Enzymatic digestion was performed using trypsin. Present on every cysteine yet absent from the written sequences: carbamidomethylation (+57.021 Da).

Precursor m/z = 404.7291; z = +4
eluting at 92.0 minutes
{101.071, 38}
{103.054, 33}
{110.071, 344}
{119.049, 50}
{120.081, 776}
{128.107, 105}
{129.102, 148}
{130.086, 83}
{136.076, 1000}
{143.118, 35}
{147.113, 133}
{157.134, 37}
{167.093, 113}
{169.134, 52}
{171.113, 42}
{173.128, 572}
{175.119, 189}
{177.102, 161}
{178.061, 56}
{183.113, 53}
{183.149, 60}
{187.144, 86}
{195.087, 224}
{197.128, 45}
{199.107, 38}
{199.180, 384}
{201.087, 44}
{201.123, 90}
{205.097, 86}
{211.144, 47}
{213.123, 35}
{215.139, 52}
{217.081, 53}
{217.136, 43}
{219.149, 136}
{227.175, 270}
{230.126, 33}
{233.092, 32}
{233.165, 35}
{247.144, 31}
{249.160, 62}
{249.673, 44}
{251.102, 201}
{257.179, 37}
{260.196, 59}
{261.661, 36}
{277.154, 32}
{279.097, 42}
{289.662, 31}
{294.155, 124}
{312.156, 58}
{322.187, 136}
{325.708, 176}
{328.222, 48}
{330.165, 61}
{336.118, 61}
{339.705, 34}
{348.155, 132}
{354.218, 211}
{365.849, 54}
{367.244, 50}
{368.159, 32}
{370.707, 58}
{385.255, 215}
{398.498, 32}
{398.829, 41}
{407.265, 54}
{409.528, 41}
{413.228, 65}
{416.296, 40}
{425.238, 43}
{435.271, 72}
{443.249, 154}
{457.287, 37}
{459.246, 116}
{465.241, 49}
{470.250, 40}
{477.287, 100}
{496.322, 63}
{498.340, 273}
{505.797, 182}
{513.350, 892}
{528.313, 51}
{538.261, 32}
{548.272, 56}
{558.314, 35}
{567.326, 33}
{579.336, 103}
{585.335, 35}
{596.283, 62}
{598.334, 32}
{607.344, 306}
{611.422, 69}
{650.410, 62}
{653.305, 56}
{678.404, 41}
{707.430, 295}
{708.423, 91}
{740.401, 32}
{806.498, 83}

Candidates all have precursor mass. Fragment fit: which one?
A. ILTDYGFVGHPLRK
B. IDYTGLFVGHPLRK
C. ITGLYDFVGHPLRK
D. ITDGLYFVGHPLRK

A

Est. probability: 99%
Fragment annotation:
110.071: immonium H
120.081: immonium F
129.102: y1-H2O
130.086: y1-NH3
136.076: immonium Y
147.113: y1
167.093: int(GH-CO)
177.102: int(GF-CO)
183.149: int(PL-CO)
187.144: int(LT-CO)
195.087: int(GH)
197.128: int(LT-H2O)
199.180: a2
205.097: int(GF)
211.144: int(PL)
215.139: int(LT)
217.081: int(TD)
219.149: int(FV-CO)
227.175: b2
247.144: int(FV)
251.102: int(DY-CO)
257.179: y4(2+)
279.097: int(DY)
294.155: int(VGH)
312.156: int(LTD-H2O)
325.708: y5(2+)
328.222: b3
330.165: int(LTD)
336.118: int(DYG)
354.218: y6(2+)
367.244: int(PLR)
368.159: int(YGF)
416.296: y3
425.238: b4-H2O
443.249: b4
477.287: y8(2+)
496.322: y4-NH3
505.797: y9(2+)
513.350: y4
650.410: y5
707.430: y6
806.498: y7